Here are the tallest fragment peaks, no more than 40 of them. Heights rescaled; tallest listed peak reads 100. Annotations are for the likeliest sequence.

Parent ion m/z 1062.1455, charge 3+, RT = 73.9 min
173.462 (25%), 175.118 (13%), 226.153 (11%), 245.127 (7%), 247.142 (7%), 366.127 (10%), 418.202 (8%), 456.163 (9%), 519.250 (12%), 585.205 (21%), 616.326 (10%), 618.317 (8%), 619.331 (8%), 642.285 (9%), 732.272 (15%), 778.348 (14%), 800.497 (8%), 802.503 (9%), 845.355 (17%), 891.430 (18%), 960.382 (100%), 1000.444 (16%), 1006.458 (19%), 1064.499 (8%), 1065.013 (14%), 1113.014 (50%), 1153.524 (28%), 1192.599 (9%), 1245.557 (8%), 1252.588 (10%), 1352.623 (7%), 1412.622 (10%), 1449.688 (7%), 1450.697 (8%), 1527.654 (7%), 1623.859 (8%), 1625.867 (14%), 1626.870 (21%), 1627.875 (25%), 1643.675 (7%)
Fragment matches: 175.12 [y1] | 226.15 [internal PK] | 245.13 [internal PF] | 247.14 [internal VF] | 418.20 [y4] | 456.16 [b4] | 519.25 [y5] | 585.21 [b5] | 618.32 [y6] | 732.27 [b6] | 778.35 [y7] | 845.36 [b7] | 891.43 [y8] | 960.38 [b8] | 1000.44 [y17^2] | 1006.46 [y9] | 1064.50 [y18^2] | 1113.01 [y19^2] | 1153.52 [y10] | 1252.59 [y11] | 1412.62 [y12] | 1527.65 [y13]
Plausible peptides:
#1 SAC(+57.02)HEFLDPKPFLDDC(+57.02)VFDLC(+57.02)VTGGER (prob. 99%)
Mods: carbamidomethylation on C3, carbamidomethylation on C16 and carbamidomethylation on C21
Formula: C138H206N36O45S3
Share of listed intensity explained: 66%
Bond coverage: 18 of 26
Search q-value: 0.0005
Measured neutral mass: 3183.415 Da
Peptide ends: one end was not made by the enzyme

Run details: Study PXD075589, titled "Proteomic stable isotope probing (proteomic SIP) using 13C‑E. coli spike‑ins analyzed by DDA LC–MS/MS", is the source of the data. The sample: organism: mouse gut microbiome with Escherichia coli spike-in; material: feces peptides spiked with E. coli peptides; treatment: 13C-labeled E. coli peptide spike-in; dose: 50 atom% 13C. Digestion protease: trypsin. Acquired on Orbitrap Fusion with HCD.